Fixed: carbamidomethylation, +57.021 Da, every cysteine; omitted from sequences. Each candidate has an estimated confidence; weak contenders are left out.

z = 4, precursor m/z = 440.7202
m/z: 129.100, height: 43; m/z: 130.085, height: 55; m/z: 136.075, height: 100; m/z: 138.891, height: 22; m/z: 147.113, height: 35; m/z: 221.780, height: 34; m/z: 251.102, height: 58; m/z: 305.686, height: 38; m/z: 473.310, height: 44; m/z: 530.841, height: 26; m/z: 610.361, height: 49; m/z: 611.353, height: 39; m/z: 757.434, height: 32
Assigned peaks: 147.113: y1; 473.310: y5; 610.361: y6; 305.686: y6++; 757.434: y7; 129.100: y1-H2O; 130.085: y1-NH3; 136.075: imm(Y)
Likeliest peptide: NAM[Oxidation]HGVDYVFHAAALK
Conf.: 90%
Competing matches: none close
Theoretical neutral mass: 1758.8512 Da
Matched intensity: 69%
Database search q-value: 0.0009
Taxon: Streptococcus pneumoniae
Precursor neutral mass: 1758.852 Da

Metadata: Species listed for the study: Streptococcus pneumoniae TIGR4 and Streptococcus pneumoniae D39. Sample details: strain: TIGR4; genotype: wild type; material: cell lysate; extract: size-exclusion fractions 4-5, >10 kDa, SDS-PAGE band. The proteins had been digested by trypsin. Instrument for these spectra: Q Exactive HF.